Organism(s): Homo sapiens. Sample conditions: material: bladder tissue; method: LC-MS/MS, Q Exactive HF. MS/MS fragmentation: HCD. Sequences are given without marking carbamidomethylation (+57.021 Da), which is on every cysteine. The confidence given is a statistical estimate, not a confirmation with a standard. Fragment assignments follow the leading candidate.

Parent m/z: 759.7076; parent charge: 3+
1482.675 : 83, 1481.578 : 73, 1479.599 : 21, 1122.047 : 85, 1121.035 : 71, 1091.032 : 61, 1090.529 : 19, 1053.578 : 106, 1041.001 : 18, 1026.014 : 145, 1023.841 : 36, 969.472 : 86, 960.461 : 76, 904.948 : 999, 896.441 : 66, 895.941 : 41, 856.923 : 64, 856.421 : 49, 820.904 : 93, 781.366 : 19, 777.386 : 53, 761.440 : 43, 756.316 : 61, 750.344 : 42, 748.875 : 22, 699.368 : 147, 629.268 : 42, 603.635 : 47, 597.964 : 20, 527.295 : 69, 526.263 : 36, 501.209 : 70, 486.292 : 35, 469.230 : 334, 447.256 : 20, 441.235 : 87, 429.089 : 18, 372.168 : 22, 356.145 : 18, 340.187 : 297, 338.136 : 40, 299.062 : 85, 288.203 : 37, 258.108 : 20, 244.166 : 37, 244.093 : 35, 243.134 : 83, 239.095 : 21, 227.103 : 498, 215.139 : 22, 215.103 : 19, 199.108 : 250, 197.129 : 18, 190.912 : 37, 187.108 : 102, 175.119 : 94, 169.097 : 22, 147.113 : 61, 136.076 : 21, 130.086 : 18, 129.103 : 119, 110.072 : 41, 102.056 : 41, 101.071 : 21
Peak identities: [(904.95, "y17++"), (227.10, "b2"), (469.23, "b4"), (340.19, "b3"), (199.11, "a2"), (1026.01, "y19++"), (129.10, "y1-H2O"), (1053.58, "y9"), (820.90, "y15++"), (441.24, "a4"), (969.47, "y18++"), (243.13, "int EL"), (960.46, "y18-H2O++"), (527.30, "y9++"), (896.44, "y17-NH3++"), (856.92, "y16++ M+1"), (147.11, "y1"), (777.39, "y14++"), (856.42, "y16++"), (102.06, "imm(E)"), (895.94, "y17-H2O++"), (244.09, "int GGE"), (215.14, "int EL-CO"), (748.88, "y13++"), (169.10, "int PA"), (101.07, "imm(Q)"), (447.26, "y4"), (258.11, "int EQ"), (781.37, "b8"), (1090.53, "y20++"), (130.09, "y1-NH3")]
Suggested sequence: PELEPASGGEQEPRPQQAQTK (secure, 99%)
Modifications: none
Calculated monoisotopic mass: 2276.1033 Da
Error: -1.0 ppm
Cleavages seen: 11 of 20
Organism: Homo sapiens
Observed mass: 2276.101 Da